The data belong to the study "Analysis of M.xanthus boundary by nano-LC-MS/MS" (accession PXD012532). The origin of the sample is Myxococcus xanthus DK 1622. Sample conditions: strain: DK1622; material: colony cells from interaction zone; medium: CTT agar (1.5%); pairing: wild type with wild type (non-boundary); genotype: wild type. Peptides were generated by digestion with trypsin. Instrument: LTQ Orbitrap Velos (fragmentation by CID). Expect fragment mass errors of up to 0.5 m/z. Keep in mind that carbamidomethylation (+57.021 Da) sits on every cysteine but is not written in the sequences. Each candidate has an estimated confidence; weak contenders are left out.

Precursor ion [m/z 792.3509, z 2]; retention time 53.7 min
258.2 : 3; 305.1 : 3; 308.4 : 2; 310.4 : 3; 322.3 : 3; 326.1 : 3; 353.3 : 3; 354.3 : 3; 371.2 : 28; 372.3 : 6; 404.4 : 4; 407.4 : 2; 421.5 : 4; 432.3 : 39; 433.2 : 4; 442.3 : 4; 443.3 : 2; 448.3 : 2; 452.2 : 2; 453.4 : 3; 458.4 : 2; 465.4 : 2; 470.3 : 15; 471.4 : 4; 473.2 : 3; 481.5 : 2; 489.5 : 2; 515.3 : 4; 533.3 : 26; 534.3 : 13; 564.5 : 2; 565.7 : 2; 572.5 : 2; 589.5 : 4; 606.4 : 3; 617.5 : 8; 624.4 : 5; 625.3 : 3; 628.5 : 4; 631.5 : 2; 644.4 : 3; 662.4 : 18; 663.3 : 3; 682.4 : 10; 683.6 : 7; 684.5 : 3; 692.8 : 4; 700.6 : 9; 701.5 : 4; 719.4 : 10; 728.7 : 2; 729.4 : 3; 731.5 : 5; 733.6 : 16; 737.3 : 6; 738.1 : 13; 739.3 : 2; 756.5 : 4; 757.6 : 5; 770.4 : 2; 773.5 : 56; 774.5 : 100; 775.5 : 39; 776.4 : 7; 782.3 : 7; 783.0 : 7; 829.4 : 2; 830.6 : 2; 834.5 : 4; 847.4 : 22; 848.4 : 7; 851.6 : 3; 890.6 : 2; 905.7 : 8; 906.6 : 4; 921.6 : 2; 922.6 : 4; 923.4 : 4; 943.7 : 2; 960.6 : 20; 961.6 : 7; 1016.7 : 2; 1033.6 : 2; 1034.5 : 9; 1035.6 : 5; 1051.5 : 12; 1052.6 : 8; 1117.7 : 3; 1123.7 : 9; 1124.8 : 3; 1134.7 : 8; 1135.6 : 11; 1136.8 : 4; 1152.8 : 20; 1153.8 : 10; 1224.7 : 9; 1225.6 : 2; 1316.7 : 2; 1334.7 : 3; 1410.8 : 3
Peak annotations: 432.3 -> y3, 533.3 -> y4, 662.4 -> y5, 733.6 -> y6, 847.4 -> y7, 960.6 -> y8, 1123.7 -> y9, 1224.7 -> y10, 624.4 -> b6, 737.3 -> b7, 851.6 -> b8, 922.6 -> b9, 1051.5 -> b10, 1152.8 -> b11, 515.3 -> y4-H2O, 644.4 -> y5-H2O, 829.4 -> y7-H2O, 606.4 -> b6-H2O, 719.4 -> b7-H2O, 834.5 -> b8-NH3, 1033.6 -> b10-H2O, 1034.5 -> b10-NH3, 1135.6 -> b11-NH3, 534.3 -> y4 M+1, 663.3 -> y5 M+1, 848.4 -> y7 M+1, 961.6 -> y8 M+1, 1035.6 -> b10-NH3 M+1, 1052.6 -> b10 M+1, 1124.8 -> y9 M+1, 1136.8 -> b11-NH3 M+1, 1153.8 -> b11 M+1, 1225.6 -> y10 M+1
Peptide: GAACTYLNAETPCR, near certain
Modifications: only the fixed ones
Elemental formula: C64H102N20O23S2
Cleavages seen: 8 of 13
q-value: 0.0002
From protein: Lipoprotein (MXAN_5297, Q1D1M5)
Location: 220-233
Order not fixed by the main ion series: G1-C4, P12-R14